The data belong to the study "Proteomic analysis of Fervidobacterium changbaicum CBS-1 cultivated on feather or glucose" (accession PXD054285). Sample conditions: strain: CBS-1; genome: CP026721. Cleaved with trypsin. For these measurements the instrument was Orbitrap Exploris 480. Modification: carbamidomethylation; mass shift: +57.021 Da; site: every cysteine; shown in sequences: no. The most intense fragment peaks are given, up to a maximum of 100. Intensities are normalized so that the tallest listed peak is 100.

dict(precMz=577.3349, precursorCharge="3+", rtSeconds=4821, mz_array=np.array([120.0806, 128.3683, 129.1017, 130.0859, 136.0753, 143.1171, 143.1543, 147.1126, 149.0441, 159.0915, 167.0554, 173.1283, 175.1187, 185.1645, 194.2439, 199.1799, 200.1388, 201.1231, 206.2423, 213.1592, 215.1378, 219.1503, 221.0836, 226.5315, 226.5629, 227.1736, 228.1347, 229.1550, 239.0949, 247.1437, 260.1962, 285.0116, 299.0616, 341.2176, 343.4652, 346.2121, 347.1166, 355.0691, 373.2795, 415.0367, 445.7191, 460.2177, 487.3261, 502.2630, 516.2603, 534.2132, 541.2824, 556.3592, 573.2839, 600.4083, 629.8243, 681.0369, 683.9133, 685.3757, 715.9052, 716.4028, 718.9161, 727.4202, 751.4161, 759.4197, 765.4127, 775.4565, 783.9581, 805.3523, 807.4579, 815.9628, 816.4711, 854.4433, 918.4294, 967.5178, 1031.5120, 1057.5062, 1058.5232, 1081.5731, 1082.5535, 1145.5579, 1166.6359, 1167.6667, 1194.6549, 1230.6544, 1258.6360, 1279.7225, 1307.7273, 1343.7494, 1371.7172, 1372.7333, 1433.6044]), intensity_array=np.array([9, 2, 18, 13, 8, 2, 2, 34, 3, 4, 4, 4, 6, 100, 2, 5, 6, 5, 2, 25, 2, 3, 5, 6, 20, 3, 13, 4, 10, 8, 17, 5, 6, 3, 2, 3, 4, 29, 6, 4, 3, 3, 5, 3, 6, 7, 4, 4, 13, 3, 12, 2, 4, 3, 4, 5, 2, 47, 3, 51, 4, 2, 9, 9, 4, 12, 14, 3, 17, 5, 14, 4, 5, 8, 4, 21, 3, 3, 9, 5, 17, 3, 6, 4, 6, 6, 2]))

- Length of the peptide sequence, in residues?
  Length: 15 residues.

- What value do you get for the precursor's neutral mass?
  It comes to 1728.983 Da, via (m/z − 1.00728) × 3.

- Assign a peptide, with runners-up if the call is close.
  VLSGM[+15.9949]DRLEIINLIK
Certainty: firm, 99%
Also possible: nothing close

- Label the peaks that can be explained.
  129.1017 is y1-H2O; 130.0859 is y1-NH3; 147.1126 is y1; 185.1645 is a2; 213.1592 is b2; 260.1962 is y2; 341.2176 is internal-IIN; 373.2795 is y3; 487.3261 is y4; 556.3592 is y9^2; 600.4083 is y5; 715.9052 is y12^2; 716.4028 is y12^2 M+1; 727.4202 is y13-CH4SO^2; 759.4197 is y13^2; 783.9581 is y14-CH4SO^2; 815.9628 is y14^2; 816.4711 is y14^2 M+1

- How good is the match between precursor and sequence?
  Since the calculated m/z is 577.3342, the error works out to +1.2 ppm.

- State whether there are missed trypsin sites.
  The missed-cleavage count is 1, with no cut after R7.

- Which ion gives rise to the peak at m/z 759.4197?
  It is y13^2 at m/z 759.4197: the last 13 residues (SGMDRLEIINLIK), charge 2+.

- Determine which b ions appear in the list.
  b2.